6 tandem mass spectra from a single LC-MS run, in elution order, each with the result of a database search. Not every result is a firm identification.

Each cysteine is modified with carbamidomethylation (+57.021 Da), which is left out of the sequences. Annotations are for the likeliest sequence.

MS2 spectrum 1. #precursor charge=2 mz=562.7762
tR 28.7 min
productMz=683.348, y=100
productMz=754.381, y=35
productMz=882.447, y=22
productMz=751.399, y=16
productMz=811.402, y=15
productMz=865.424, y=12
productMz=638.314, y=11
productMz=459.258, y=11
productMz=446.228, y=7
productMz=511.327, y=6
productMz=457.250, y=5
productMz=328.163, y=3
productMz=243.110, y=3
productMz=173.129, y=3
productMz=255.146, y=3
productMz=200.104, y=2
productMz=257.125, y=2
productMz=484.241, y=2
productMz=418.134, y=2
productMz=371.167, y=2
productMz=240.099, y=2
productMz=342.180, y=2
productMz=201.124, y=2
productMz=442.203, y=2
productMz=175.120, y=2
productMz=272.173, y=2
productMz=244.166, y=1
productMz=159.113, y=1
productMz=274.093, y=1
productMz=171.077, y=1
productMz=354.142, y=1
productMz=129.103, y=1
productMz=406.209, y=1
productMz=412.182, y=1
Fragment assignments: y6 = 683.348, y7 = 754.381, y8 = 882.447, y8-17 = 865.424, y4 = 457.250, int QQA = 328.163, b2 = 243.110, y2-17 = 255.146, int QA = 200.104, int QQ = 257.125, b3 = 371.167, y6^2+ = 342.180, b4 = 442.203, y1 = 175.120, y2 = 272.173, b3-17 = 354.142, int PEGQ = 412.182
Sequences that fit:
  [+43.0058]-AQQAPEGQPR | 0.85
Precursor error: +0.7 ppm
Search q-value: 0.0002
Observed mass: 1123.538 Da

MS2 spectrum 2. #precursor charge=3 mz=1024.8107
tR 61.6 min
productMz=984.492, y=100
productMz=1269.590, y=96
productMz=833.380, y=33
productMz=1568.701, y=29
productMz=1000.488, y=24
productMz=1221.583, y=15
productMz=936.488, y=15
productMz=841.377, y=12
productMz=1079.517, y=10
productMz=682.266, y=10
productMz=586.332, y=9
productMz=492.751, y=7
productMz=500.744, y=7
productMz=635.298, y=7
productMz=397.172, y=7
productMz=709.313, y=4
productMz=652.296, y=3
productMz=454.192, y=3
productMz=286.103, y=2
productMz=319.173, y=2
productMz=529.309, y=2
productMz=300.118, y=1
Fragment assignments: y10 = 984.492, y13 = 1269.590, y16 = 1568.701, y17^2+ = 841.377, b12 = 1079.517, y6 = 586.332, y10^2+ = 492.751, y13^2+ = 635.298, int P[+15.9949]GD = 286.103, y3 = 319.173, y5 = 529.309, int P[+15.9949]GE = 300.118
Sequences that fit:
  GPQGLQGQQGGAGPTGP[+15.9949]P[+15.9949]GEP[+15.9949]GDP[+15.9949]GPMGPIGSR | 0.15
  GPQGLQGQQGGAGP[+15.9949]TGPP[+15.9949]GEP[+15.9949]GDP[+15.9949]GPMGPIGSR | 0.15
The site of the modification is ambiguous.
Observed mass: 3071.410 Da

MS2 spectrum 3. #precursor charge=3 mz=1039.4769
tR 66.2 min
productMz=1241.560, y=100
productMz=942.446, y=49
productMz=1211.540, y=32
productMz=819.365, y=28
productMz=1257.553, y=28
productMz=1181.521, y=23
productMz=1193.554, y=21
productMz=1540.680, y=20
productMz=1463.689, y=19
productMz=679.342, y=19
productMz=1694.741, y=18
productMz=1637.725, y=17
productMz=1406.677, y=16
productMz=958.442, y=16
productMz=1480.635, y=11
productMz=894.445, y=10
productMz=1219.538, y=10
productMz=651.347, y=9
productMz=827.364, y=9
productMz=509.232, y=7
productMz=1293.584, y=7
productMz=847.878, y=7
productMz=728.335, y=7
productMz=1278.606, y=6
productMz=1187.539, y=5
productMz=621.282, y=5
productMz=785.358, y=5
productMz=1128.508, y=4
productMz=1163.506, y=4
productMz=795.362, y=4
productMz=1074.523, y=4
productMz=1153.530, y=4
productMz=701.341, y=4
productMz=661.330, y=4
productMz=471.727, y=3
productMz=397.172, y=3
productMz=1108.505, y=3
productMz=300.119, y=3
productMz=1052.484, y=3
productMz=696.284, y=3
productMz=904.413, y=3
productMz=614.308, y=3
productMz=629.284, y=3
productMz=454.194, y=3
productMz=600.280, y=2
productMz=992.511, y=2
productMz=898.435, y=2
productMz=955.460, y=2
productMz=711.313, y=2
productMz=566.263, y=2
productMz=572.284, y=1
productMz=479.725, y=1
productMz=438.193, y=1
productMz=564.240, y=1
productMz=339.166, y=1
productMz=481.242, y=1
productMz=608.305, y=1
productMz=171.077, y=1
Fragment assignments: y13 = 1241.560, y10 = 942.446, y17^2+ = 819.365, y16 = 1540.680, b8 = 679.342, y18 = 1694.741, y17 = 1637.725, y25^2+ = 1219.538, a8 = 651.347, int P[+15.9949]GP[+15.9949]PGA = 509.232, y18^2+ = 847.878, y13^2+ = 621.282, y12 = 1128.508, y7 = 701.341, b8-18 = 661.330, y10^2+ = 471.727, int PP[+15.9949]GE = 397.172, int P[+15.9949]GE = 300.119, y6 = 614.308, int P[+15.9949]PGA = 339.166, b7 = 608.305, int P[+15.9949]G = 171.077
Sequences that fit:
  GLP[+15.9949]GP[+15.9949]PGAP[+15.9949]GP[+15.9949]QGFQGPP[+15.9949]GEP[+15.9949]GEP[+15.9949]GASGPMGPR | 0.40
Observed mass: 3115.409 Da

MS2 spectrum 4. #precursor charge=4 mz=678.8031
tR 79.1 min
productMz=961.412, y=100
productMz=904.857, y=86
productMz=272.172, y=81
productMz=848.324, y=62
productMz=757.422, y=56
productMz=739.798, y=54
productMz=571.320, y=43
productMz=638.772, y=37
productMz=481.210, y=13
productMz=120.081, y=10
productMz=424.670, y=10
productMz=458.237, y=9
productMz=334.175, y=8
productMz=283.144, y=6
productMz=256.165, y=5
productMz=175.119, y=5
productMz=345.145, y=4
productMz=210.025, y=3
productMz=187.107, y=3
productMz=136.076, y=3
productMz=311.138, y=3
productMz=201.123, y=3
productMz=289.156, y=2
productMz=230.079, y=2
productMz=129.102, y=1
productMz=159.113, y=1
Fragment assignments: b8 = 961.412, b15^2+ = 904.857, y2 = 272.172, b7 = 848.324, y7 = 757.422, b12^2+ = 739.798, y5 = 571.320, b10^2+ = 638.772, b8^2+ = 481.210, F immonium = 120.081, b7^2+ = 424.670, y4 = 458.237, int FSV = 334.175, y1 = 175.119, int SV = 187.107, int N[+0.9840]N = 230.079, int SV-28 = 159.113
Sequences that fit:
  HN[+0.9840]NDTQHIWESDSNEFSVIADPR | 0.35
  HNN[+0.9840]DTQHIWESDSNEFSVIADPR | 0.30
  HNNDTQ[+0.9840]HIWESDSNEFSVIADPR | 0.20
The site of the modification is ambiguous.
Observed mass: 2711.183 Da

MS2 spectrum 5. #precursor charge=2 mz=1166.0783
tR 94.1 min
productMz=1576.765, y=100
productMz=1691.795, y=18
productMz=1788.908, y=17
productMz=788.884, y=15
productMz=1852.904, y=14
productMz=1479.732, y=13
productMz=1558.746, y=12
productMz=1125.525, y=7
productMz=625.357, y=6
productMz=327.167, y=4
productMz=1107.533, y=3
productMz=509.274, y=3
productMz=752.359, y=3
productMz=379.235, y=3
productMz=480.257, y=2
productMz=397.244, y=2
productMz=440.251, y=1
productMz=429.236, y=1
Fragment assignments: y15 = 1576.765, y16 = 1691.795, y15^2+ = 788.884, y15-18 = 1558.746, int PVISID = 625.357, b3 = 327.167, b5-18 = 509.274, y7 = 752.359, int PVIS = 397.244, b4 = 440.251, int ISID = 429.236
Sequences that fit:
  [+43.0058]-SPVISIDPPSSTVQQGQDASFK | 0.35
Observed mass: 2330.142 Da

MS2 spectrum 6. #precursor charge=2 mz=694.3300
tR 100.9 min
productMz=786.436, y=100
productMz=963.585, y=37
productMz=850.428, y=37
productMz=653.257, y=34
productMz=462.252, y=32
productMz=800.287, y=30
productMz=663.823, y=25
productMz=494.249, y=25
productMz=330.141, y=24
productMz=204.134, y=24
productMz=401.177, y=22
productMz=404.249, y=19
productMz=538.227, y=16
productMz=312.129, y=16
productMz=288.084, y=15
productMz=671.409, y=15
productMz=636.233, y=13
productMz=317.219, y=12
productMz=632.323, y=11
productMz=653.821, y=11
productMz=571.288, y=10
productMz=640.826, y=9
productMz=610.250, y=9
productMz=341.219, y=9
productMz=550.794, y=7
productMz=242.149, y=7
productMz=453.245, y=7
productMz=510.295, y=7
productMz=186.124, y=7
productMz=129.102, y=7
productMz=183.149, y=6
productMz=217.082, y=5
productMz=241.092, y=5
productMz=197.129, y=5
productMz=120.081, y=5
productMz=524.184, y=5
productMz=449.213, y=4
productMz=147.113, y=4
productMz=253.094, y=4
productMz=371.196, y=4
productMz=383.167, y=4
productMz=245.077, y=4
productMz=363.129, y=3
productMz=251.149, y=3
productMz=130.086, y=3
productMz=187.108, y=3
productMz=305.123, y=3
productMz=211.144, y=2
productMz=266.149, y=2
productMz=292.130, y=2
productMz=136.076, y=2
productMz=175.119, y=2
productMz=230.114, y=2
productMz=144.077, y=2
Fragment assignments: y8-64 = 786.436, y8 = 850.428, b5 = 653.257, y9-64^2+ = 462.252, b6 = 800.287, y9^2+ = 494.249, y2 = 204.134, y4 = 404.249, b4 = 538.227, b2 = 288.084, y7-64 = 671.409, y3 = 317.219, y10^2+ = 550.794, y2-18 = 186.124, y1-18 = 129.102, y1 = 147.113, y1-17 = 130.086, y2-17 = 187.108
Sequences that fit:
  [+43.0058]-EDLHDM[+15.9949]LASLGK | 0.90
Precursor error: +0.4 ppm
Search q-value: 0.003
Observed mass: 1386.645 Da

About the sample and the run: Taxonomy: Homo sapiens. Enzyme: trypsin. Instrument = Q Exactive.